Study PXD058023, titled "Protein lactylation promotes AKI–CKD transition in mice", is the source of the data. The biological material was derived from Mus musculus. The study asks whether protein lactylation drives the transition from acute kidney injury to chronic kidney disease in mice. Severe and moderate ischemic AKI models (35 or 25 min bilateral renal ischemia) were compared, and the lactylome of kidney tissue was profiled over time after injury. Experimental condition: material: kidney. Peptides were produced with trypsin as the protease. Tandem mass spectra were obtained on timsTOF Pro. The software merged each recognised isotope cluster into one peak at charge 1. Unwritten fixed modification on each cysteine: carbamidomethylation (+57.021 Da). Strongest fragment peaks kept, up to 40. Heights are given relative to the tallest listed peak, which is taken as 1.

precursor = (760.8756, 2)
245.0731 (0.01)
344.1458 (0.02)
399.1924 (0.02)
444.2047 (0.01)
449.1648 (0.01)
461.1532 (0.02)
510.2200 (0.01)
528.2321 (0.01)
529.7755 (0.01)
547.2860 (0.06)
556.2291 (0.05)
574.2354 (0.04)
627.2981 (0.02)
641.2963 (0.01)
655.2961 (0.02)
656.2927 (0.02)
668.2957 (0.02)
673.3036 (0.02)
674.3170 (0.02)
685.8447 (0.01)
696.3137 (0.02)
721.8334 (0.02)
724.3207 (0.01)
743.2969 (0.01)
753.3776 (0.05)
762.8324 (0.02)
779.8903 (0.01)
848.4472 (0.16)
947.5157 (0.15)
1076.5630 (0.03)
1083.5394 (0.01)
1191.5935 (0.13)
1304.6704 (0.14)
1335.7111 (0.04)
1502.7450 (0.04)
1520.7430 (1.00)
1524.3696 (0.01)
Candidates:
1) ESLDEVSK(+86.04)SDLGR (0.90)
Formula: C62H105N17O27; Bond coverage: 6 of 12; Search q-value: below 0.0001; Order not fixed by the main ion series: E1-S2, S7-K8, S9-R13
Fragment assignments:
245.0731 (0.01) "n/a"
344.1458 (0.02) "DEV internal"
399.1924 (0.02) "n/a"
444.2047 (0.01) "n/a"
449.1648 (0.01) "n/a"
461.1532 (0.02) "n/a"
510.2200 (0.01) "n/a"
528.2321 (0.01) "n/a"
529.7755 (0.01) "y9-H2O 2+"
547.2860 (0.06) "y5"
556.2291 (0.05) "b5-H2O"
574.2354 (0.04) "b5"
627.2981 (0.02) "n/a"
641.2963 (0.01) "n/a"
655.2961 (0.02) "b6-H2O"
656.2927 (0.02) "n/a"
668.2957 (0.02) "n/a"
673.3036 (0.02) "b6"
674.3170 (0.02) "n/a"
685.8447 (0.01) "n/a"
696.3137 (0.02) "n/a"
721.8334 (0.02) "n/a"
724.3207 (0.01) "n/a"
743.2969 (0.01) "n/a"
753.3776 (0.05) "n/a"
762.8324 (0.02) "n/a"
779.8903 (0.01) "n/a"
848.4472 (0.16) "y7"
947.5157 (0.15) "y8"
1076.5630 (0.03) "y9"
1083.5394 (0.01) "n/a"
1191.5935 (0.13) "y10"
1304.6704 (0.14) "y11"
1335.7111 (0.04) "n/a"
1502.7450 (0.04) "n/a"
1520.7430 (1.00) "precursor"
1524.3696 (0.01) "n/a"